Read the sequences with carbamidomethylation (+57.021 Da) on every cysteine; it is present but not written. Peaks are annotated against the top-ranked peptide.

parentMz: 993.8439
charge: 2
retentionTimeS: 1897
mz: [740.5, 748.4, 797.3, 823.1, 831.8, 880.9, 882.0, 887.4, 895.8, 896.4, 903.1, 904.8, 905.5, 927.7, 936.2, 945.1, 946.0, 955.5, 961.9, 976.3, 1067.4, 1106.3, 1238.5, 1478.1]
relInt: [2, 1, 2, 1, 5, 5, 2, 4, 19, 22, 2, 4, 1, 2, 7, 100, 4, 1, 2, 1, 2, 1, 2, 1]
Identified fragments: 1067.4 is y8, 880.9 is y13²⁺, 831.8 is y13-H3PO4²⁺, 945.1 is precursor-H3PO4²⁺
Top candidate: ILS(ph)DS(ph)EDCEEKCGER
Estimated probability: 90%
Mods: phosphorylation on S3 and phosphorylation on S5; Molecular formula: C70H117N21O38P2S2; Monoisotopic mass: 1985.6785 Da; Share of listed intensity explained: 57%; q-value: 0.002; Species: Mus musculus; Order not fixed by the main ion series: S3-D7, C8-R15

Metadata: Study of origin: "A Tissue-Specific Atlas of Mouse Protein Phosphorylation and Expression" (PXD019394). Organism of origin: Mus musculus. Digestion was done with trypsin. Data were collected with CID fragmentation on LTQ Orbitrap. Low-resolution MS/MS; allow 0.5 m/z on fragment masses.